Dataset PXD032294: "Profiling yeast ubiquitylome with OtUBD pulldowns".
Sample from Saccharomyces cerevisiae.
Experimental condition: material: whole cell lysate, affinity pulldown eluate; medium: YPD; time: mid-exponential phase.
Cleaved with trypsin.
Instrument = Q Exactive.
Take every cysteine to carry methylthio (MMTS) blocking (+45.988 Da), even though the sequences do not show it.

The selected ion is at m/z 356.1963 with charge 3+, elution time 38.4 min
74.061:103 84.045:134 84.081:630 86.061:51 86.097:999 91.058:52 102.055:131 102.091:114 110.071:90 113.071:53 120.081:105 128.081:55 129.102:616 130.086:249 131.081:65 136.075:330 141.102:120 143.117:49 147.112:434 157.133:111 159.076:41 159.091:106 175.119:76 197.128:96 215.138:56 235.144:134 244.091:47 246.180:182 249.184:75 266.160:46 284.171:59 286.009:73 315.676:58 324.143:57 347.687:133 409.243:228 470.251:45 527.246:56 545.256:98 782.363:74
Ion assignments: 147.11 is y(1) +K, 74.06 is y(1)^2+, 246.18 is y(2) +V, 409.24 is y(3) +Y, 159.08 is b(2) +GT, 545.26 is b(5) +KEE, 129.10 is y(1)-18, 130.09 is y(1)-17, 527.25 is b(5)-18, 131.08 is a(2), 84.05 is imm(E-18), 84.08 is imm(K-17), 86.10 is imm(L/I), 102.06 is imm(E), 136.08 is imm(Y)
Rank 1: GTKEEIYVK
Assignment confidence: 0.99
Precursor mass error: -3.3 ppm
Intensity explained: 69%
Backbone bonds with an ion: 5 of 8
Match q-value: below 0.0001